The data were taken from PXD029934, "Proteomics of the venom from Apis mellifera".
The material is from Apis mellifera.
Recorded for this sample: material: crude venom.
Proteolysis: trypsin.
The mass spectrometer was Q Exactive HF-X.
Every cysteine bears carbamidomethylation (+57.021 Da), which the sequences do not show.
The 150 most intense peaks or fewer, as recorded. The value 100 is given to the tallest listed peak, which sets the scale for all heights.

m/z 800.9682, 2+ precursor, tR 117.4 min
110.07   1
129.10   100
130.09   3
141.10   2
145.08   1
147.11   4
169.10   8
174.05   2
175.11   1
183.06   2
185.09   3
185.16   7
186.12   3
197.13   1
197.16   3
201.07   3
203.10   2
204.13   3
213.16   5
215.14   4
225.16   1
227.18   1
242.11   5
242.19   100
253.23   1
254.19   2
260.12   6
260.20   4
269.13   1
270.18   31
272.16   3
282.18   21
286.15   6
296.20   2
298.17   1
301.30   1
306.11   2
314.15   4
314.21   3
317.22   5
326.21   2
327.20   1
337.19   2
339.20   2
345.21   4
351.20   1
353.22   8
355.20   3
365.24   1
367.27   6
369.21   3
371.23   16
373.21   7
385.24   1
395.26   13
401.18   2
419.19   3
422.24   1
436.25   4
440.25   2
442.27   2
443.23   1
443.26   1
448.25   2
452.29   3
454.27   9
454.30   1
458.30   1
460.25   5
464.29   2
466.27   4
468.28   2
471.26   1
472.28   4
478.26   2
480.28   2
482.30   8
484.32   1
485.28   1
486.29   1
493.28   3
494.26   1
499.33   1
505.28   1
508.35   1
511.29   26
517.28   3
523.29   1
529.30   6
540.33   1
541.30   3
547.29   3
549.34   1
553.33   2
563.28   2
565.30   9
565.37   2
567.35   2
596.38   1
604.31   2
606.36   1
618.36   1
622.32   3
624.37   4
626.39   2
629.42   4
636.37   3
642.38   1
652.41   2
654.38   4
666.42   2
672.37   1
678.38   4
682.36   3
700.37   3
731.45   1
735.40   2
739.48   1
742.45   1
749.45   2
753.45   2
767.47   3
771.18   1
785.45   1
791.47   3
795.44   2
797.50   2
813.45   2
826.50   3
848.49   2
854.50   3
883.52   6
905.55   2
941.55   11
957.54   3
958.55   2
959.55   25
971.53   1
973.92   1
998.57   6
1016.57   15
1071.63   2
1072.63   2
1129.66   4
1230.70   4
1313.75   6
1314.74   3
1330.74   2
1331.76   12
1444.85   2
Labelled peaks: none made
Interpretation: unassigned
Precursor neutral mass: 1599.922 Da